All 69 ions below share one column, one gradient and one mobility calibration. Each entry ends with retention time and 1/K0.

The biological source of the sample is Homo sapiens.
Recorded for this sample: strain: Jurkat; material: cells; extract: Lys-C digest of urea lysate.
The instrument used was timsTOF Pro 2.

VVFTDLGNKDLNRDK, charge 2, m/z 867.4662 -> 1/K0 1.142, RT 25.4 min
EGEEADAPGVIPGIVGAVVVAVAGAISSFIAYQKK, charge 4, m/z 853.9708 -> 1/K0 1.074, RT 56.8 min
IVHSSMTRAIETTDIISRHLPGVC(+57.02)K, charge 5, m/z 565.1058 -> 1/K0 0.844, RT 31.6 min
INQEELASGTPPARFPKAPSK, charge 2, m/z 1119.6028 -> 1/K0 1.244, RT 25.3 min
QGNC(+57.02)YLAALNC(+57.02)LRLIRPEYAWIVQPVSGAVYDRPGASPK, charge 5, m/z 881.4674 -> 1/K0 1.119, RT 46.5 min
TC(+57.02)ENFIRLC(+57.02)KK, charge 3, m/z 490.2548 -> 1/K0 0.754, RT 22.0 min
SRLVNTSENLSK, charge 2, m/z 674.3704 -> 1/K0 0.961, RT 18.4 min
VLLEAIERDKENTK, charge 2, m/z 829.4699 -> 1/K0 1.101, RT 24.6 min
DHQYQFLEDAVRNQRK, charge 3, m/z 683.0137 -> 1/K0 0.924, RT 27.3 min
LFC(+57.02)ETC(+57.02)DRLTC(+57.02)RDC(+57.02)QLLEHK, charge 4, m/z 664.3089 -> 1/K0 0.885, RT 27.2 min
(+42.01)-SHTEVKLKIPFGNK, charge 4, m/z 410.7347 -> 1/K0 0.752, RT 29.1 min
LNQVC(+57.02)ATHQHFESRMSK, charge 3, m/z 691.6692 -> 1/K0 0.930, RT 17.7 min
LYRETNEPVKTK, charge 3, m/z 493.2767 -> 1/K0 0.818, RT 14.8 min
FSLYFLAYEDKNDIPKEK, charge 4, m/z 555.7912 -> 1/K0 0.828, RT 37.8 min
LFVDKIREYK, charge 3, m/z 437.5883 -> 1/K0 0.736, RT 26.0 min
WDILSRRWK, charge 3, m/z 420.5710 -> 1/K0 0.710, RT 29.9 min
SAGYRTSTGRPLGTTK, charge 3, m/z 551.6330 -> 1/K0 0.824, RT 15.2 min
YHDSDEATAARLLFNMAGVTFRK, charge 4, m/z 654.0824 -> 1/K0 0.925, RT 42.3 min
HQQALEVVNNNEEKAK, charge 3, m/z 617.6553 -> 1/K0 0.914, RT 17.5 min
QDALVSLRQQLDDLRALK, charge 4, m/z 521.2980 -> 1/K0 0.793, RT 40.4 min
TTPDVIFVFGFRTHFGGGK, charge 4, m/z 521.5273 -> 1/K0 0.778, RT 41.6 min
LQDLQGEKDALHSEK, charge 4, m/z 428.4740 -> 1/K0 0.780, RT 19.8 min
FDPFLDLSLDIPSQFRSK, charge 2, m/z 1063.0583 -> 1/K0 1.252, RT 48.0 min
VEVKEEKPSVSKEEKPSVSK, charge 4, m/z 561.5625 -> 1/K0 0.886, RT 15.8 min
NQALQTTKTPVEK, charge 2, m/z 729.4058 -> 1/K0 1.020, RT 17.1 min
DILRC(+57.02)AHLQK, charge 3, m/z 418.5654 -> 1/K0 0.737, RT 21.9 min
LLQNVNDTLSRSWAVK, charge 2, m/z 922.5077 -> 1/K0 1.172, RT 33.1 min
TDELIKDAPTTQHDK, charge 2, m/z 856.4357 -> 1/K0 1.129, RT 19.5 min
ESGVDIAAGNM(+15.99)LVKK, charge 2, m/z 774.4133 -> 1/K0 1.095, RT 24.9 min
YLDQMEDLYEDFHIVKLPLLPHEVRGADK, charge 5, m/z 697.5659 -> 1/K0 0.973, RT 44.2 min
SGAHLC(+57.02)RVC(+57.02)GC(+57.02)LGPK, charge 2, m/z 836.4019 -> 1/K0 1.065, RT 19.5 min
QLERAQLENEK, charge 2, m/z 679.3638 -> 1/K0 0.958, RT 17.1 min
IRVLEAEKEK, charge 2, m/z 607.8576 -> 1/K0 0.937, RT 16.9 min
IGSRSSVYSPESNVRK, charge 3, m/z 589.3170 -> 1/K0 0.876, RT 17.3 min
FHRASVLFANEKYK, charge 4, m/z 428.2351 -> 1/K0 0.775, RT 21.6 min
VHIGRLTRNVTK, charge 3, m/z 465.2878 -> 1/K0 0.759, RT 16.6 min
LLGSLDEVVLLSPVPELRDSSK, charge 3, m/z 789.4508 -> 1/K0 1.020, RT 46.3 min
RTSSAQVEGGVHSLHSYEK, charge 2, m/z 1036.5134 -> 1/K0 1.156, RT 18.2 min
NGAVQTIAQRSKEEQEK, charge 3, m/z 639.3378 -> 1/K0 0.903, RT 17.7 min
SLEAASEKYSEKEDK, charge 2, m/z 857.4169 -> 1/K0 1.096, RT 16.8 min
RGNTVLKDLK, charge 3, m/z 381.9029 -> 1/K0 0.755, RT 17.6 min
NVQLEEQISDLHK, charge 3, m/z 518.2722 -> 1/K0 0.810, RT 28.1 min
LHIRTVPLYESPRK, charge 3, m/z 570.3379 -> 1/K0 0.881, RT 23.3 min
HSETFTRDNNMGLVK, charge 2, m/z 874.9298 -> 1/K0 1.106, RT 21.9 min
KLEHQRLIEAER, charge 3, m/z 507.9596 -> 1/K0 0.807, RT 15.4 min
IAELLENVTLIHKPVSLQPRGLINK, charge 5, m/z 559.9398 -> 1/K0 0.897, RT 37.2 min
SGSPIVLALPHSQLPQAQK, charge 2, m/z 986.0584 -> 1/K0 1.229, RT 34.0 min
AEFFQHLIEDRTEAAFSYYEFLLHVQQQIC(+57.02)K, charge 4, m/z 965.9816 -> 1/K0 1.107, RT 52.4 min
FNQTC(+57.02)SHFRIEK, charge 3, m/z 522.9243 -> 1/K0 0.805, RT 20.2 min
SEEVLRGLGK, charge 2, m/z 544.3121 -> 1/K0 0.885, RT 22.9 min
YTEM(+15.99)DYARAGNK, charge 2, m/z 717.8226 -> 1/K0 0.980, RT 16.3 min
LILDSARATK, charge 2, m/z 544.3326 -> 1/K0 0.906, RT 21.3 min
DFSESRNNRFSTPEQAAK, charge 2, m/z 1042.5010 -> 1/K0 1.142, RT 20.9 min
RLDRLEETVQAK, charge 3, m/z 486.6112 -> 1/K0 0.831, RT 20.6 min
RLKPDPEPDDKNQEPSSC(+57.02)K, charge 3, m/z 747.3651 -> 1/K0 0.856, RT 14.2 min
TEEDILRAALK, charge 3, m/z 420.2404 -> 1/K0 0.734, RT 31.6 min
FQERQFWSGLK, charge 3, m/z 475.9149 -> 1/K0 0.766, RT 31.2 min
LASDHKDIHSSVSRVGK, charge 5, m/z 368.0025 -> 1/K0 0.737, RT 14.0 min
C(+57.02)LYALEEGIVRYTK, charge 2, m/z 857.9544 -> 1/K0 1.130, RT 36.2 min
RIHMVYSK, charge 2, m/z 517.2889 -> 1/K0 0.862, RT 16.4 min
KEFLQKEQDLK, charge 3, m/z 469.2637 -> 1/K0 0.775, RT 18.5 min
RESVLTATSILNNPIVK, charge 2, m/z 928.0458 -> 1/K0 1.180, RT 37.0 min
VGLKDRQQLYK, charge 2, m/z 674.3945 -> 1/K0 0.984, RT 18.3 min
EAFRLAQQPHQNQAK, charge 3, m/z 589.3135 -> 1/K0 0.882, RT 18.5 min
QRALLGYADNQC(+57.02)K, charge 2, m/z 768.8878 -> 1/K0 1.018, RT 22.4 min
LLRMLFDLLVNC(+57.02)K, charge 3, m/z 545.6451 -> 1/K0 0.814, RT 47.7 min
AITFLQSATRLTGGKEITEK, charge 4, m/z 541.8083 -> 1/K0 0.855, RT 32.9 min
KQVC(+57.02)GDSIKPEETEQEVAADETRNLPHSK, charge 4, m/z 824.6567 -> 1/K0 1.022, RT 24.7 min
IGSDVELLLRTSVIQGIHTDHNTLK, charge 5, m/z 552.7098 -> 1/K0 0.845, RT 38.2 min